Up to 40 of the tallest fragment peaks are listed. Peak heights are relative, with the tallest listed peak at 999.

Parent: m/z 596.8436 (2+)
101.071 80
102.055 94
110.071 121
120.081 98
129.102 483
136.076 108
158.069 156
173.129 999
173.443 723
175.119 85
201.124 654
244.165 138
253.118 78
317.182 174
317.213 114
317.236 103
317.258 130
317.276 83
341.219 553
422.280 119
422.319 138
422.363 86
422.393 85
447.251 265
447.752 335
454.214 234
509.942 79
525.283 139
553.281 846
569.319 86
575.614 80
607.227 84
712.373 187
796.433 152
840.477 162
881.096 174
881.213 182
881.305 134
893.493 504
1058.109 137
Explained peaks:
ion	m/z
y2 +PK	244.17
y3 +P	341.22
y7	796.43
y8 +P	893.49
y8++	447.25
b2 +TV	201.12
y1-H2O	129.10
a2	173.13
int PPQM	454.21
int PPQMV	553.28
imm Q	101.07
Proposed sequence: TVVPPQMVPPK
Chance of being right: 99%
Could also be: none
Modifications: none
Error: +3.4 ppm
Backbone bonds with an ion: 5 of 10
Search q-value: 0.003
Organism: Homo sapiens
Precursor neutral mass: 1191.673 Da
Stretches of unproven order: T1-V2, P5-V8, P10-K11

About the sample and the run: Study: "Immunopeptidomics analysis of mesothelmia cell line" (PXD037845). The origin of the sample is Homo sapiens. No digest: the peptides were measured without adding a protease. Tandem mass spectra were obtained on Orbitrap Fusion.